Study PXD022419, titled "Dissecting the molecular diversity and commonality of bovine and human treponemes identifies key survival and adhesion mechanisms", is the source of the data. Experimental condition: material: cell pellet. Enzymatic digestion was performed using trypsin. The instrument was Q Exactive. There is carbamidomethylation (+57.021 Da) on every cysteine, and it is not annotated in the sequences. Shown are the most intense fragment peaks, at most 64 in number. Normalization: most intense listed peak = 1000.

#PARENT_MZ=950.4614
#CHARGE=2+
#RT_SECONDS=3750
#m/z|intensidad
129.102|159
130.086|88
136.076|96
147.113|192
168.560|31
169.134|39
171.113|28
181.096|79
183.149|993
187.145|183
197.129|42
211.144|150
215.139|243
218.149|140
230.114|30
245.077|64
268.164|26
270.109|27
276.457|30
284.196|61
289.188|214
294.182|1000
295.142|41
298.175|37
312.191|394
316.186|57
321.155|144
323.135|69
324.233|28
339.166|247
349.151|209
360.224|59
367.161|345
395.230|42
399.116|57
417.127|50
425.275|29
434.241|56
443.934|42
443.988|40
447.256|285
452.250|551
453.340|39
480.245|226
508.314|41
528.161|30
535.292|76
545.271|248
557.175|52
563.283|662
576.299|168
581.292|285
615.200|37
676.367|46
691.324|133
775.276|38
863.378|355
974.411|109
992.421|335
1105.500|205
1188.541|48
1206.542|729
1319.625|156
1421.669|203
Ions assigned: 129.102 (y1-H2O+) | 130.086 (y1-NH3+) | 147.113 (y1+) | 183.149 (int. PI-CO) | 187.145 (int. IT-CO) | 197.129 (int. IT-H2O) | 211.144 (int. PI) | 215.139 (int. IT) | 218.149 (y2+) | 230.114 (int. SAA) | 245.077 (int. DE) | 270.109 (b3+) | 289.188 (y3+) | 294.182 (int. TPI-H2O) | 298.175 (int. TIT-H2O) | 312.191 (int. TPI) | 316.186 (int. TIT) | 339.166 (a4+) | 349.151 (b4-H2O+) | 360.224 (y4+) | 367.161 (b4+) | 417.127 (int. EGDD) | 425.275 (int. PITI) | 447.256 (y5+) | 452.250 (a5+) | 480.245 (b5+) | 563.283 (b6-H2O+) | 576.299 (y6+) | 581.292 (b6+) | 676.367 (b7-H2O+) | 691.324 (y7+) | 863.378 (y9+) | 974.411 (y10-H2O+) | 992.421 (y10+) | 1105.500 (y11+) | 1188.541 (y12-H2O+) | 1206.542 (y12+) | 1319.625 (y13+)
Sequences that fit:
* [Gln->pyro-Glu]-QGTPITITIEGDDESAAAK: 0.99
Calculated mass: 1898.9109 Da
Explained intensity: 85%
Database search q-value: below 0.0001
Precursor neutral mass: 1898.908 Da